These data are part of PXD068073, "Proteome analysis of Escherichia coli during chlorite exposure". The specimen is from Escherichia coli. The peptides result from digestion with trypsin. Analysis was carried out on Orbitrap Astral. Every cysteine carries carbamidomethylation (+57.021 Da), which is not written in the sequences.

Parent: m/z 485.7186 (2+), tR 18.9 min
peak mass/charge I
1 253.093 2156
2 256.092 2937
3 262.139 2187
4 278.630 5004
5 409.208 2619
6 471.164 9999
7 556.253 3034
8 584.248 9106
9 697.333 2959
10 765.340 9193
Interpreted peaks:
m/z 584.248: y4
m/z 697.333: y5
m/z 256.092: b3-H2O
Peptide: ESGLFDM[Oxidation]R [0.90]
PTMs: oxidation on M7
Formula: C40H63N11O15S
Calculated mass: 969.4226 Da
Error: +0.1 ppm
Neutral mass: 969.423 Da